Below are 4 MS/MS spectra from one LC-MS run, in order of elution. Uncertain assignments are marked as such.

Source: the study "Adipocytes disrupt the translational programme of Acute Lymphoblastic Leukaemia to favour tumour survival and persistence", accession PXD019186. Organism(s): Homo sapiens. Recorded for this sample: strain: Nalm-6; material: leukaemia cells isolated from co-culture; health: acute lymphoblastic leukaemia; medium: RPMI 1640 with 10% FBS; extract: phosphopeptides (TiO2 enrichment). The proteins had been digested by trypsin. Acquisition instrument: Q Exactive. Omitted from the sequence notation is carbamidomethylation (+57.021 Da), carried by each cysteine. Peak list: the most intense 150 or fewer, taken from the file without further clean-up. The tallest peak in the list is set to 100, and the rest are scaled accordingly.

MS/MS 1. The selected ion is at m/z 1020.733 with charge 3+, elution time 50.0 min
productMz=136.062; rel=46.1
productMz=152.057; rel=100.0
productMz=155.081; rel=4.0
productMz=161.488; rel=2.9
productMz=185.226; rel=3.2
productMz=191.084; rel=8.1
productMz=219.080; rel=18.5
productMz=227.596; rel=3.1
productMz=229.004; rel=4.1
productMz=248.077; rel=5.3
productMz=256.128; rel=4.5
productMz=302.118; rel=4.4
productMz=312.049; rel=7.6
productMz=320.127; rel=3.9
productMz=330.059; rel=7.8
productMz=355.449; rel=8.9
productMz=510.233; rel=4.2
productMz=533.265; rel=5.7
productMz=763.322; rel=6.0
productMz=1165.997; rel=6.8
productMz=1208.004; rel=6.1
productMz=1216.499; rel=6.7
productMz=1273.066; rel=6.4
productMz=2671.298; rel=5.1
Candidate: M(+15.99)ATLTSGGEKPNKDLES(+79.97)CS(+79.97)DDDNQGSK
How sure: less likely, 10%
Competing matches: M(+15.99)ATLTS(+79.97)GGEKPNKDLES(+79.97)CSDDDNQGSK (less likely, 10%); M(+15.99)ATLTS(+79.97)GGEKPNKDLESCS(+79.97)DDDNQGSK (less likely, 10%); M(+15.99)ATLT(+79.97)SGGEKPNKDLES(+79.97)CSDDDNQGSK (less likely, 5%)
Peak identities under the best match: 155.081 -> b2-CH4SO; 191.084 -> a2; 219.080 -> b2; 256.128 -> b3-CH4SO; 302.118 -> b3-H2O; 320.127 -> b3; 533.265 -> y5; 763.322 -> y7

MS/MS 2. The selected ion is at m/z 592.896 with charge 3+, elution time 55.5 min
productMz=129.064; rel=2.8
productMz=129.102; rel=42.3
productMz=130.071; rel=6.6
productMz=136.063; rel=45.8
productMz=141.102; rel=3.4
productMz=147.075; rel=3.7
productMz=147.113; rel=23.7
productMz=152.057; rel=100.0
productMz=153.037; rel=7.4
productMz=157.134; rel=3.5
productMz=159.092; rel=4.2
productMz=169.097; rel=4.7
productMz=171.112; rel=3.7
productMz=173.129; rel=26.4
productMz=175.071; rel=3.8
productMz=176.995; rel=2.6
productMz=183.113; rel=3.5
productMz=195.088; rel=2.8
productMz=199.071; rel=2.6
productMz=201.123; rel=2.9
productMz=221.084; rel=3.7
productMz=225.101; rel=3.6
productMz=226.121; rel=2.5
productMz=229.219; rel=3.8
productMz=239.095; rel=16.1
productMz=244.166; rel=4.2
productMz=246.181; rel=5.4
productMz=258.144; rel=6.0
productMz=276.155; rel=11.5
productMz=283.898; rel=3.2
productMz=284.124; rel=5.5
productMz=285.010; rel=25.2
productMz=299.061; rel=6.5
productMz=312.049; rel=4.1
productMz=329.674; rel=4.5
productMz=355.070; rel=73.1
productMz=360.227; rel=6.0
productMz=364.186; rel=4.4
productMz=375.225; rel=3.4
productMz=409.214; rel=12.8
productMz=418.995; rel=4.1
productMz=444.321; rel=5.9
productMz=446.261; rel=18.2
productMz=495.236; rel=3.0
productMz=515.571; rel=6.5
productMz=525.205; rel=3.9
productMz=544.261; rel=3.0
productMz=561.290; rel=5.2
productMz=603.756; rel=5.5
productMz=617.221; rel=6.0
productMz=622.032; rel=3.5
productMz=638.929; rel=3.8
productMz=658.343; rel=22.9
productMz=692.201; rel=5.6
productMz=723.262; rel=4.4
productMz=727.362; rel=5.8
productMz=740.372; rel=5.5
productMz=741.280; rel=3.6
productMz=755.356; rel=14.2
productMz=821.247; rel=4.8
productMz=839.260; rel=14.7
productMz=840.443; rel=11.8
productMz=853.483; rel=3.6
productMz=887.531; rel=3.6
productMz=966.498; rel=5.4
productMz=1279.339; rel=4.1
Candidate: SSGHS(+79.97)SSELS(+79.97)PDAVEK
How sure: about even, 50%
Competing matches: SSGHSS(+79.97)SELS(+79.97)PDAVEK (less likely, 25%); SS(+79.97)GHSSSELS(+79.97)PDAVEK (less likely, 10%); S(+79.97)SGHSSSELS(+79.97)PDAVEK (less likely, 5%)
Peak identities under the best match: 129.102 -> y1-H2O; 147.075 -> a2; 147.113 -> y1; 175.071 -> b2; 258.144 -> y2-H2O; 276.155 -> y2; 284.124 -> internal PDA; 329.674 -> y6²⁺; 364.186 -> y7-H3PO4²⁺; 375.225 -> y3; 446.261 -> y4; 525.205 -> b6-H3PO4; 544.261 -> y5-NH3; 561.290 -> y5; 617.221 -> b12-H3PO4²⁺; 658.343 -> y6; 692.201 -> b7-H2O; 727.362 -> y7-H3PO4; 741.280 -> b8-H3PO4; 821.247 -> b8-H2O; 839.260 -> b8; 840.443 -> y8-H3PO4

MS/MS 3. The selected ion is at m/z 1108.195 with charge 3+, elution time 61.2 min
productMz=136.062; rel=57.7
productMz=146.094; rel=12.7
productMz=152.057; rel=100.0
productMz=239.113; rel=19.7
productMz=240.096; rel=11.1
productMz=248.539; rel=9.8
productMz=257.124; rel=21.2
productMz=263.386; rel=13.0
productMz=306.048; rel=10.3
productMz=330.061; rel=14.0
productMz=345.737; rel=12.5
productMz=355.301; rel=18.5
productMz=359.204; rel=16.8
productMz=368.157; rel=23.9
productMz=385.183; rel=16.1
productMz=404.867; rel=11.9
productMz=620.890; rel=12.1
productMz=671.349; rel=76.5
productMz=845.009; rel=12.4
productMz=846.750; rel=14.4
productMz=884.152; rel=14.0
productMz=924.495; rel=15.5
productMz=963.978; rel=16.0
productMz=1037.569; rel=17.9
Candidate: QQQQQQQQQQQQQQHSAVLALS(+79.97)PSQSPR
How sure: about even, 60%
Peak identities: 239.113 -> b2-H2O; 240.096 -> b2-NH3; 257.124 -> b2; 359.204 -> y3; 368.157 -> b3-NH3; 385.183 -> b3; 671.349 -> y6; 924.495 -> y9-H3PO4; 1037.569 -> y10-H3PO4

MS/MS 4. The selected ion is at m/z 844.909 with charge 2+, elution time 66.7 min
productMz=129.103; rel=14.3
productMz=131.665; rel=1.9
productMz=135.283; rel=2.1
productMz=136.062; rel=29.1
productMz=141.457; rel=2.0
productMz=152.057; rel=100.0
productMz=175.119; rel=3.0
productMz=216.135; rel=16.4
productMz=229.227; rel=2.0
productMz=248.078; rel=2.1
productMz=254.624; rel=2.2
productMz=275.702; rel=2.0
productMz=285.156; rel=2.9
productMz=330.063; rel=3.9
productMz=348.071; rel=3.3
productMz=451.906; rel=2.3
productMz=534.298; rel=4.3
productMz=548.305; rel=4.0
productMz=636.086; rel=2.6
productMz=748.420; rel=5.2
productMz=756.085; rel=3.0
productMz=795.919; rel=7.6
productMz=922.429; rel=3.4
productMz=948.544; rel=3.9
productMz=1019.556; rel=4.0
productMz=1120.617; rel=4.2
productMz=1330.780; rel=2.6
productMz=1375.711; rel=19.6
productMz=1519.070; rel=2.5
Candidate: SKS(+79.97)DATASISLSSNLK
How sure: highly likely, 85%
Peak identities: 129.103 -> y1-H2O; 216.135 -> b2; 285.156 -> b3-H3PO4; 548.305 -> y5; 748.420 -> y7; 795.919 -> prec-H3PO4²⁺; 948.544 -> y9; 1019.556 -> y10; 1120.617 -> y11; 1375.711 -> y14-H3PO4